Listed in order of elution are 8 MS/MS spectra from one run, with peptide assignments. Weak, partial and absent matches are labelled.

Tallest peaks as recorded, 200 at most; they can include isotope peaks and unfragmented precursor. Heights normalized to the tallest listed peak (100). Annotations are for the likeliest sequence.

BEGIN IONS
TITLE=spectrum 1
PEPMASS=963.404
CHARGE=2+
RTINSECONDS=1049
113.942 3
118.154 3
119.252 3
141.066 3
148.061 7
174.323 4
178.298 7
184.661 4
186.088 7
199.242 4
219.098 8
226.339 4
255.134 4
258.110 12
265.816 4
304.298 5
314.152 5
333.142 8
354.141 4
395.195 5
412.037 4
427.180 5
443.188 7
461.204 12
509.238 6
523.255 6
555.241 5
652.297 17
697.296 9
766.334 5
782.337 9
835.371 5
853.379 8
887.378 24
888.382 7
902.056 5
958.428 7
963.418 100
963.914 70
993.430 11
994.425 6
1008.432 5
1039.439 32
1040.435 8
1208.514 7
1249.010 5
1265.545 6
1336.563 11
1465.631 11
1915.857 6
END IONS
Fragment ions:
- 148.061: y1
- 219.098: y2
- 333.142: y4
- 461.204: y5
- 887.378: y9
- 958.428: y10
- 258.110: b3
- 523.255: b6
- 652.297: b7
- 766.334: b8
- 853.379: b9
- 1039.439: b11
- 1265.545: b13
- 1336.563: b14
- 1465.631: b15
- 443.188: y5-H2O
- 835.371: b9-H2O
- 186.088: internal QG
- 395.195: internal PPAE
- 509.238: internal PPAEN
- 555.241: internal PEAEQ
- 888.382: y9 iso1
- 1040.435: b11 iso1
Candidate: AADPPAENSS[+27.9949]APEAEQGGAE [fairly high, 85%]

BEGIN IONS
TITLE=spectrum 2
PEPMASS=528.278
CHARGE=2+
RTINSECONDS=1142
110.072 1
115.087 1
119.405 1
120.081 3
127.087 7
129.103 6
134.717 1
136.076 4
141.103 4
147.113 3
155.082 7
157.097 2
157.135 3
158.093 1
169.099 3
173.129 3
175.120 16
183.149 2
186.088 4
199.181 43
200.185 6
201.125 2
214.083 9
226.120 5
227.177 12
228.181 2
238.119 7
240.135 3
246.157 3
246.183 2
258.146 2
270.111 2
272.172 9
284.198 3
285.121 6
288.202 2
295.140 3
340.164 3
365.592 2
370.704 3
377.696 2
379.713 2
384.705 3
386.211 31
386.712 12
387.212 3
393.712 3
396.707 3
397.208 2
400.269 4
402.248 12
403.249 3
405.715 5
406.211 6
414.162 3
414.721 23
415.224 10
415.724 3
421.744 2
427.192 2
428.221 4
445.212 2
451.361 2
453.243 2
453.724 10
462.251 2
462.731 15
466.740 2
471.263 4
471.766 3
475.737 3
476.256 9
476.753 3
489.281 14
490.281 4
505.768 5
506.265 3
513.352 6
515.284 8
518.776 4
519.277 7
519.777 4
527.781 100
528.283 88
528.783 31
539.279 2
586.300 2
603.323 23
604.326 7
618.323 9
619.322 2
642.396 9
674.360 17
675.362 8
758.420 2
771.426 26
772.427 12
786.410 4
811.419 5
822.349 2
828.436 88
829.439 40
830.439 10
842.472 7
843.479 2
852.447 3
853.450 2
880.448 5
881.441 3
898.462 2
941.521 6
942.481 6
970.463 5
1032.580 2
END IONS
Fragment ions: nothing assigned
Candidate: not identified

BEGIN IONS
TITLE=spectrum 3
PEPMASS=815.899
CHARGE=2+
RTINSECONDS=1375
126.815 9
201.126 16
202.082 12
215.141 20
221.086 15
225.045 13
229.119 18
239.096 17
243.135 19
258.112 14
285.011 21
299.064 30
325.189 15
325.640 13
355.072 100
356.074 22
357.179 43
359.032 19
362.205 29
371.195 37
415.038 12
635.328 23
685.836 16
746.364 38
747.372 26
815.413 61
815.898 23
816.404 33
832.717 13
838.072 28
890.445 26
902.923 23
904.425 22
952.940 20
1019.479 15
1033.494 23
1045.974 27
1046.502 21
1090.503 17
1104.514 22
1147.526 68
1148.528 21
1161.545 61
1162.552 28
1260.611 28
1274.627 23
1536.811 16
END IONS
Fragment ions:
- 362.205: y3
- 1033.494: y9
- 1104.514: y10
- 1161.545: y11
- 1274.627: y12
- 229.119: b2
- 357.179: b3
- 201.126: a2
- 815.898: precursor++
- 371.195: internal EQL
- 816.404: precursor++ iso1
- 1162.552: y11 iso1
Candidate: VEQLGAEGNVE[+14.0157]ESQK [low, 40%]; else VEQLGAEGNVEE[+14.0157]SQK [low, 40%]; else VE[+14.0157]QLGAEGNVEESQK [very low, 5%]

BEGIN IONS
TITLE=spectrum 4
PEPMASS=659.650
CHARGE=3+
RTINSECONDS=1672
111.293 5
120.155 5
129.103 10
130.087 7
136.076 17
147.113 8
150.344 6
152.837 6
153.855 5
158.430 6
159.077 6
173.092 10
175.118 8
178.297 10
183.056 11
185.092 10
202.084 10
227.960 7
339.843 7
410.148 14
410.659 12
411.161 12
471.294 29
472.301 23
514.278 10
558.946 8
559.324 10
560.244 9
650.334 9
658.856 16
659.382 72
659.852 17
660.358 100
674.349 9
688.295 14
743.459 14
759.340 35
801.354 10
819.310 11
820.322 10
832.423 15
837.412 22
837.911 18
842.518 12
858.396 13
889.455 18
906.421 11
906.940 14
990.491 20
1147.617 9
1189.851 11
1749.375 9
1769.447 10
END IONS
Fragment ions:
- 147.113: y1
- 559.324: y5
- 674.349: y6
- 832.423: y8
- 889.455: y9
- 990.491: y10
- 185.092: b2
- 560.244: b5
- 688.295: b6
- 759.340: b7
- 858.396: b8
- 129.103: y1-H2O
- 130.087: y1-NH3
Candidate: SPM[+15.9949]VEQAVQTGSADNLNAK selected as M+1 [high, 98%]

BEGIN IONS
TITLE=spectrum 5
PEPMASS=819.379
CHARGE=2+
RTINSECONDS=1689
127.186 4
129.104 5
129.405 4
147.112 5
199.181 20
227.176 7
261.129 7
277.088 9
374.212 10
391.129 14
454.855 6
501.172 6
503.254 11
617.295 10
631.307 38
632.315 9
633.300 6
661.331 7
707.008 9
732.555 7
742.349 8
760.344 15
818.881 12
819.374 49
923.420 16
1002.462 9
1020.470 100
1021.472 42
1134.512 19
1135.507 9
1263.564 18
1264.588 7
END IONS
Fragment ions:
- 147.112: y1
- 631.307: y6
- 760.344: y7
- 923.420: y8
- 1020.470: y9
- 1134.512: y10
- 1263.564: y11
- 227.176: b2
- 374.212: b3
- 503.254: b4
- 617.295: b5
- 129.104: y1-H2O
- 742.349: y7-H2O
- 1002.462: y9-H2O
- 199.181: a2
- 818.881: precursor++
- 261.129: internal LM[+15.9949]
- 277.088: internal M[+15.9949]E
- 391.129: internal M[+15.9949]EN
- 632.315: y6 iso1
- 1021.472: y9 iso1
- 1135.507: y10 iso1
Candidate: LLM[+15.9949]ENPYEGPDSQK selected as M+1 [high, 99%]

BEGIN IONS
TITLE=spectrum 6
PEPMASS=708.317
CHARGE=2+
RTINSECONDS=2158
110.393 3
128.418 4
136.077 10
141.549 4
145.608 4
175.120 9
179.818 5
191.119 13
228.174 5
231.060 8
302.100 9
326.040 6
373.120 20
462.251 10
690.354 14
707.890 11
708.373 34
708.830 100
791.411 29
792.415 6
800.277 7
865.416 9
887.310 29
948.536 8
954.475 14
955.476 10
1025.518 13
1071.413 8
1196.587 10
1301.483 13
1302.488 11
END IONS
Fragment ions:
- 175.120: y1
- 462.251: y3
- 791.411: y6
- 954.475: y7
- 1025.518: y8
- 373.120: b3-H2O
- 136.077: Imm-Y
- 792.415: y6 iso1
- 955.476: y7 iso1
Candidate: ENM[+15.9949]AYTVEC[+71.0371]LR [medium, 75%]

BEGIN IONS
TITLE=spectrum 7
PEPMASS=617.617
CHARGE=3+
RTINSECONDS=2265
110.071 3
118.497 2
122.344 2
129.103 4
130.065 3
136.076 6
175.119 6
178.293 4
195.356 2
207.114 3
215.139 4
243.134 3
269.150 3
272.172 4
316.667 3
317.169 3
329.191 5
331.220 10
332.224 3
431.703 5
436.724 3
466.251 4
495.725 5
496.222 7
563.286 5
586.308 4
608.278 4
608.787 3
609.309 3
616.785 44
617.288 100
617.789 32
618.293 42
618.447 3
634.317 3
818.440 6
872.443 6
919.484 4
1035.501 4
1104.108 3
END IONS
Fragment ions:
- 175.119: y1
- 272.172: y2
- 329.191: y3
- 466.251: y4
- 872.443: y8
- 436.724: y8++
- 1035.501: y9
- 617.288: precursor+++
- 110.071: Imm-H
- 136.076: Imm-Y
Candidate: QGSGNNWAYGYSVHGPR selected as M+1 [fairly high, 90%]

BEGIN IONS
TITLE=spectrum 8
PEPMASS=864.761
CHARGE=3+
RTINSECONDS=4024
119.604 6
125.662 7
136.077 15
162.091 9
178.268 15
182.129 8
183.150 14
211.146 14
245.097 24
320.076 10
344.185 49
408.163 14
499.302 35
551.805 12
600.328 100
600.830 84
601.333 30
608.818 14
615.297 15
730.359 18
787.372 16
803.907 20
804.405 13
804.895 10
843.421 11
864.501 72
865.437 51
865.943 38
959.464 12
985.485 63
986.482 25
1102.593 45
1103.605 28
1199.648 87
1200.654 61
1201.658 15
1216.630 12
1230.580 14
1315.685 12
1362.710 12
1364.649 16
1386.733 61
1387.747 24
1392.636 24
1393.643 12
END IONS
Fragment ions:
- 499.302: y5
- 1102.593: y10
- 551.805: y10++
- 1199.648: y11
- 600.328: y11++
- 1362.710: y12
- 803.907: y14++
- 730.359: b6
- 787.372: b7
- 985.485: b9
- 615.297: b11++
- 1392.636: b12
- 1364.649: a12
- 245.097: internal PM[+15.9949]
- 408.163: internal PM[+15.9949]Y
- 136.077: Imm-Y
- 600.830: y11++ iso1
- 601.333: y11++ iso2
- 804.405: y14++ iso1
- 986.482: b9 iso1
- 1103.605: y10 iso1
- 1200.654: y11 iso1
- 1201.658: y11 iso2
- 1393.643: b12 iso1
Candidate: MLDRDVGPTPM[+15.9949]YPPTYLEPGIGR selected as M+1 [fairly high, 90%]

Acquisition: Taxon: Homo sapiens. Sample details: strain: RPMI8226; material: myeloma cell line immunoprecipitate; genotype: transfected with HA-EZH2 plasmid; treatment: anti-HA immunoprecipitation (bait HA-EZH2); extract: anti-HA immunoprecipitate, SDS-PAGE gel band, trypsin digest. Enzyme: trypsin. Mass spectrometer LTQ Orbitrap, fragmentation HCD.